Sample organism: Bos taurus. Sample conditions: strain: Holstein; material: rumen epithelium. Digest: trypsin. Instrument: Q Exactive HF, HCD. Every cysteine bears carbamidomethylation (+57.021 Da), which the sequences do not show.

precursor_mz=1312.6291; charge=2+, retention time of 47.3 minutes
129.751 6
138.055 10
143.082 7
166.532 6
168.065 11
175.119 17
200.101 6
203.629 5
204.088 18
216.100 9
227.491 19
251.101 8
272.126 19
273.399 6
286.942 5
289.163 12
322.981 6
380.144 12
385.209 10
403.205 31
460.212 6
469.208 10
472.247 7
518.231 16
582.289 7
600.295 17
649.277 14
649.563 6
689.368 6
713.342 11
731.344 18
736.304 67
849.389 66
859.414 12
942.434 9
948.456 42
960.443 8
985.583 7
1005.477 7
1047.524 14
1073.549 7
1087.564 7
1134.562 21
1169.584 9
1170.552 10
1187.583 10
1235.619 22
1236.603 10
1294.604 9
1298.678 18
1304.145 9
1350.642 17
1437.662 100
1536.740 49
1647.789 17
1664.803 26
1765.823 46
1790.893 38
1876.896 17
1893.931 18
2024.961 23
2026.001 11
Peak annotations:
175.119  y1 +R
289.163  y2 +N
403.205  y3 +N
518.231  y4 +D
649.277  y5 +M
736.304  y6 +S
849.389  y7 +L
948.456  y8 +V
1047.524  y9 +V
1134.562  y10 +S
1235.619  y11 +T
1350.642  y12 +D
1437.662  y13 +S
1536.740  y14 +V
1664.803  y15 +Q
1765.823  y16 +T
1893.931  y17 +Q
2024.961  y18 +M
143.082  b2 +AA
272.126  b3 +E
385.209  b4 +L
472.247  b5 +S
600.295  b6 +Q
731.344  b7 +M
859.414  b8 +Q
960.443  b9 +T
1187.583  b11 +QV
1647.789  y15-NH3
1876.896  y17-NH3
582.289  b6-H2O
713.342  b7-H2O
942.434  b9-H2O
1169.584  b11-H2O
1170.552  b11-NH3
216.100  SQ internal
Best candidate: AAELSQMQTQVSDTSVVLSMDNNR
ID confidence: firm, 99%
Mods: none | Formula: C105H178N32O42S2 | Calculated mass: 2623.2218 Da | Precursor error: +8.3 ppm | Explained intensity: 75% | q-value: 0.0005 | Protein: KRT4 protein (KRT4, A4IFP2)